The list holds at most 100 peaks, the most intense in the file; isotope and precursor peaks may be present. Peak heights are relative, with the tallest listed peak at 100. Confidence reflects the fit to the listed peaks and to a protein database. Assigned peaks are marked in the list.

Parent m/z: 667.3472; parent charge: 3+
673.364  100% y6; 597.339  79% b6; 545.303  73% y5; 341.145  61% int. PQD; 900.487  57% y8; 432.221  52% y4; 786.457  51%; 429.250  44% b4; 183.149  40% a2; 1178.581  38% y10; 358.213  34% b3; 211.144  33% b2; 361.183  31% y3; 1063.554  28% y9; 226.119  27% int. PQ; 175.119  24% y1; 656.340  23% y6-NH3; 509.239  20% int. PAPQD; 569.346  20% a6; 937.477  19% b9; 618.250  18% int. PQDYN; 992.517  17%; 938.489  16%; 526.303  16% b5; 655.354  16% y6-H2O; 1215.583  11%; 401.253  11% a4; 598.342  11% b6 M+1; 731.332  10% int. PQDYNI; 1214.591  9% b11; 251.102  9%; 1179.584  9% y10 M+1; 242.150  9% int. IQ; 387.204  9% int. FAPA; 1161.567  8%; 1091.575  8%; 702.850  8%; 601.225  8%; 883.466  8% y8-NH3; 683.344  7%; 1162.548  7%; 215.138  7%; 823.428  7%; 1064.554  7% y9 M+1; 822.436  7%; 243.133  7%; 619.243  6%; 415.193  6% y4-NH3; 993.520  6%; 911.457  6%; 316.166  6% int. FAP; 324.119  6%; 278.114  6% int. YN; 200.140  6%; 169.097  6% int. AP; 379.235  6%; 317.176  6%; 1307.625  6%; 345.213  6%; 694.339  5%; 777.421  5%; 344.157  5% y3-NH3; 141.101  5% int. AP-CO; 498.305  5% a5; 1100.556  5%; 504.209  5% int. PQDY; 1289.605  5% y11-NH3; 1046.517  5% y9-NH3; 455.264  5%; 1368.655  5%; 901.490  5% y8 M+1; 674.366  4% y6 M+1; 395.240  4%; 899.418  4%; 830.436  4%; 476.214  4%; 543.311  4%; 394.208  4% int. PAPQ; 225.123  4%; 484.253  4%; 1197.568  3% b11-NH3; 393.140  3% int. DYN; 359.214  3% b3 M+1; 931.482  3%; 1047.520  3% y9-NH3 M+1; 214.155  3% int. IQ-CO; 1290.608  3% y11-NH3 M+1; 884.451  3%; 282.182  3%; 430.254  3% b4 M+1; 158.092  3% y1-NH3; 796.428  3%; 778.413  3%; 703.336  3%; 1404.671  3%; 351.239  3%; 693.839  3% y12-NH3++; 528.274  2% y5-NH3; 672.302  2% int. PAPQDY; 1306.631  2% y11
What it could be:
1. PIFAPAPQDYNIQLAGER: 0.99
Modified residues: none
Chemical formula: C91H138N24O27
Error: +1.7 ppm
Backbone bonds with an ion: 15 of 17
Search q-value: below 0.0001
Source protein: K Homology domain-containing protein (SMACR_06322, A0A8S9A2Y0)
Residues: 348-365
Protein's organism: Sordaria macrospora
Precursor neutral mass: 1999.020 Da
Order not shown by the fragments: P1-I2, G16-E17

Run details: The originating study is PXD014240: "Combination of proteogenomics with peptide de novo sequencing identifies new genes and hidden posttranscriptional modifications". This one is from Sordaria macrospora. The sample: strain: R19027 (wild type); genotype: wild type; genome: PRJNA391581; material: mycelium; time: 7 days; medium: BMM liquid medium; method: trypsin digestion, pH 8. enzyme=trypsin.